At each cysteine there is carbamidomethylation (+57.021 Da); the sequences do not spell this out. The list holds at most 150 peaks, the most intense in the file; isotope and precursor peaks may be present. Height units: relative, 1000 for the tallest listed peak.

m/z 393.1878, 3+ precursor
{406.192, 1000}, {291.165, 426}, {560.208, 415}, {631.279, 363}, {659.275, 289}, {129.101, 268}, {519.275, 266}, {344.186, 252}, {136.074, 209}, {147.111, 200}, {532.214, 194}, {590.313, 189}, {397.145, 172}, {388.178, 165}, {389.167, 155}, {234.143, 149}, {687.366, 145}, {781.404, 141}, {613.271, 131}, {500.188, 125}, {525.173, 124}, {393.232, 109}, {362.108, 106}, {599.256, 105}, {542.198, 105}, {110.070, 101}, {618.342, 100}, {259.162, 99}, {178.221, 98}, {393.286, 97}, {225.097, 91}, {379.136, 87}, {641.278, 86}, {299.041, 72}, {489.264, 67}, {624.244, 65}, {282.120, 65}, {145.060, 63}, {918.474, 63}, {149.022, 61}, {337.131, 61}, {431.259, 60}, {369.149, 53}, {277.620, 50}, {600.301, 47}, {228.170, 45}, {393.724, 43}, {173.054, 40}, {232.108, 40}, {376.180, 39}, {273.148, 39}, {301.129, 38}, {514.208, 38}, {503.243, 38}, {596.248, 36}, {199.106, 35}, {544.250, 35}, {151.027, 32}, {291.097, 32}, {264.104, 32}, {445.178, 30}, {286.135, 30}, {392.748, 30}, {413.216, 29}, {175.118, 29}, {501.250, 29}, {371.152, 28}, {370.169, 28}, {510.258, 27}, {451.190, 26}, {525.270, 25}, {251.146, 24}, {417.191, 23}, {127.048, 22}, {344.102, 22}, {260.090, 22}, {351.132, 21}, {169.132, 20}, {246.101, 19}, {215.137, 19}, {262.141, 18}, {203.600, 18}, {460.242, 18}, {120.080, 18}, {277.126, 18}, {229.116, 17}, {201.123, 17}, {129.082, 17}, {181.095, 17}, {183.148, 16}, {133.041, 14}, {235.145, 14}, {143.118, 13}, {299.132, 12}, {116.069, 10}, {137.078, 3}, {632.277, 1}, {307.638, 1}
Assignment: DGSHYVIN[+0.9840]GSK, secure, 99%
Theoretical neutral mass: 1176.5411 Da | Share of listed intensity explained: 61% | Backbone bonds with an ion: 9 of 10 | Measured neutral mass: 1176.542 Da | Order not shown by the fragments: D1-G2
Matched peaks:
  147.111 y1
  234.143 y2
  291.165 y3
  406.192 y4
  203.600 y4^2
  519.275 y5
  618.342 y6
  781.404 y7
  173.054 b2
  260.090 b3
  397.145 b4
  560.208 b5
  659.275 b6
  129.101 y1-H2O
  388.178 y4-H2O
  389.167 y4-NH3
  379.136 b4-H2O
  542.198 b5-H2O
  145.060 a2
  369.149 a4
  532.214 a5
  631.279 a6
  201.123 IN[+0.9840]-CO internal
  225.097 SH internal
  229.116 IN[+0.9840] internal
  282.120 GSH internal
  301.129 HY internal
  445.178 GSHY internal
  110.070 immonium H
  136.074 immonium Y
  137.078 immonium Y iso1
  235.145 y2 iso1
  632.277 a6 iso1

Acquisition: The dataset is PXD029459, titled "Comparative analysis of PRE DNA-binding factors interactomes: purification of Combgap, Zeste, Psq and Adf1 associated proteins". The biological material was derived from Drosophila melanogaster. The sample: strain: S2 cells; material: nuclear extract; extract: immunoprecipitation eluate. The protease used was trypsin. MS used: Orbitrap Fusion Lumos.